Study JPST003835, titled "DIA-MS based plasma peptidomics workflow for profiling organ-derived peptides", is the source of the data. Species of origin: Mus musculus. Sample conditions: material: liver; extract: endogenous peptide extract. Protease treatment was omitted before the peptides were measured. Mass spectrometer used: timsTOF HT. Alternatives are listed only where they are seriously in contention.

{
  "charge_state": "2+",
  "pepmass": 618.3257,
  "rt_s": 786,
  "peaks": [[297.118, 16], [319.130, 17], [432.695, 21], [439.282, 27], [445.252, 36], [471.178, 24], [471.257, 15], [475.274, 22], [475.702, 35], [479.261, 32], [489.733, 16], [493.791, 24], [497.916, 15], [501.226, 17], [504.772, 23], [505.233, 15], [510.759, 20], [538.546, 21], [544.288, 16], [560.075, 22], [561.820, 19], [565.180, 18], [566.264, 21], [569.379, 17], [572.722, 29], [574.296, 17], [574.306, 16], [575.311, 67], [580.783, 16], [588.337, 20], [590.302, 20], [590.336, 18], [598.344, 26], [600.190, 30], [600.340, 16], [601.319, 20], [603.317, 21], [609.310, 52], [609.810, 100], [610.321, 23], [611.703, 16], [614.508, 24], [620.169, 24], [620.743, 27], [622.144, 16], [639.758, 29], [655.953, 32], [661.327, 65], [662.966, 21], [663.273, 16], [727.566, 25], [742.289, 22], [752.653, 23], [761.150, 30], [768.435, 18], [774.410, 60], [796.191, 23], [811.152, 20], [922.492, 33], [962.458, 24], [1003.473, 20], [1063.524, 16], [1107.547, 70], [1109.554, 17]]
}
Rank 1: KGEFLSEGGGVR
Est. probability: 0.99
PTMs: none
Molecular formula: C53H86N16O18
Calculated monoisotopic mass: 1234.6306 Da
Error: +5.1 ppm
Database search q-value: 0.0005
Species: Mus musculus
Order taken from the database: G2-F4, V11-R12
Annotation: 609.810 p-NH3++, 1107.547 y11+, 661.327 y7+, 774.410 y8+, 445.252 y5+, 962.458 b10+, 574.296 y6+